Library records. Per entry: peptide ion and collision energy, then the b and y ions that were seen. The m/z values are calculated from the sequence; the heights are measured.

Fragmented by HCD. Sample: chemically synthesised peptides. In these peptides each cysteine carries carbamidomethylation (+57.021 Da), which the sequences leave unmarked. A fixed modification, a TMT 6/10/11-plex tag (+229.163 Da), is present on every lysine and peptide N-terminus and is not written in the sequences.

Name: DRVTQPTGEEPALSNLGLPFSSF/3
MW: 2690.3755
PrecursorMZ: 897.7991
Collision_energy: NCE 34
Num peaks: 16
166.086 14 y1
253.118 12 y2
345.197 11 b1
584.271 74 y5
607.322 18 b9++
671.844 69 b10++
720.370 29 b11++
755.889 90 b12++
812.431 45 b13++
829.473 20 b5
855.947 31 b14++
912.968 83 b15++
969.510 30 b16++
998.021 100 b17++
1054.563 21 b18++
1342.680 19 b10

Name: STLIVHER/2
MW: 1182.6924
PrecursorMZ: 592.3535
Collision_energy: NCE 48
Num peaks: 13
175.119 78 y1
304.162 16 y2
317.202 19 b1
418.250 52 b2
440.776 1 b6++
441.220 11 y3
531.334 100 b3
540.289 10 y4
644.418 67 b4
653.373 5 y5
743.486 18 b5
766.457 3 y6
867.505 3 y7

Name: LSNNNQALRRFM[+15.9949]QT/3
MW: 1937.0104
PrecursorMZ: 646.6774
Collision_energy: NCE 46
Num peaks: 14
120.066 22 y1
248.124 2 y2
343.254 100 b1
430.286 67 b2
484.261 3 y7++
544.329 88 b3
620.852 10 b9++
658.372 61 b4
772.415 28 b5
900.474 6 b6
967.514 4 y7
971.511 7 b7
1038.551 2 y8
1084.595 3 b8

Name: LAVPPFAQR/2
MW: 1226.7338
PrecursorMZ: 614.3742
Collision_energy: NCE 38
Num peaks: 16
175.119 33 y1
303.178 3 y2
343.254 40 b1
358.198 2 y6++
374.215 4 y3
414.291 86 b2
513.360 100 b3
521.283 2 y4
610.413 2 b4
618.336 8 y5
715.389 61 y6
814.457 11 y7
854.534 4 b6
885.494 27 y8
925.571 3 b7
1053.629 4 b8

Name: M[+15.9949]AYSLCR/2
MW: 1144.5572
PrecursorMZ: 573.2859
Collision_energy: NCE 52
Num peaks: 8
175.119 100 y1
335.150 17 y2
377.206 10 b1
448.243 27 b2
535.266 11 y4
611.306 4 b3
698.329 10 y5
769.366 20 y6

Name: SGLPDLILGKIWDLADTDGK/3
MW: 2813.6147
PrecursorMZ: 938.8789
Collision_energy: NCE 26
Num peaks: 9
433.297 75 y2
487.308 25 b3
649.372 25 y4
783.505 25 b11++
934.058 100 b13++
948.520 50 y7
1083.632 25 b16++
1164.664 25 y17++
1191.670 25 b18++

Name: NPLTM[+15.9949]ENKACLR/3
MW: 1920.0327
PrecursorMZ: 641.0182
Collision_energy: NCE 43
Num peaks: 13
175.119 36 y1
288.203 6 y2
344.213 100 b1
438.768 3 y5++
441.266 13 b2
448.234 4 y3
495.789 12 y6++
519.271 8 y4
554.350 15 b3
560.311 4 y7++
655.398 10 b4
990.572 2 y6
1119.614 3 y7

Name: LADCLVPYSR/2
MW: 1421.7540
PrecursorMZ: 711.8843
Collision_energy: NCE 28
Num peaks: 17
175.119 29 y1
262.151 4 y2
343.254 38 b1
414.291 17 b2
505.242 47 y8++
522.267 48 y4
529.318 100 b3
621.336 11 y5
689.349 15 b4
734.420 8 y6
802.433 32 b5
894.450 80 y7
901.501 82 b6
1009.477 12 y8
1080.514 33 y9
1161.618 4 b8
1248.650 6 b9

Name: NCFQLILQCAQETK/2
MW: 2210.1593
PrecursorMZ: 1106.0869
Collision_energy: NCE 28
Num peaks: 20
344.213 27 b1
376.276 51 y1
477.323 63 y2
504.244 25 b2
606.366 29 y3
651.312 35 b3
734.425 23 y4
779.371 62 b4
805.462 23 y5
892.455 72 b5
965.492 55 y6
1005.539 100 b6
1093.551 46 y7
1118.623 48 b7
1206.635 64 y8
1246.682 22 b8
1319.719 25 y9
1406.712 5 b9
1432.803 11 y10
1477.749 4 b10

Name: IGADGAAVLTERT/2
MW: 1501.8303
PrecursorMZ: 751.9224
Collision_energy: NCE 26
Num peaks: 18
276.167 19 y2
343.254 46 b1
400.276 7 b2
471.313 11 b3
506.257 7 y4
586.340 100 b4
619.341 6 y5
692.393 50 b12++
714.398 6 b6
718.409 6 y6
785.435 16 b7
884.504 17 b8
917.505 77 y9
997.588 14 b9
1032.532 13 y10
1103.569 6 y11
1160.591 37 y12
1227.678 9 b11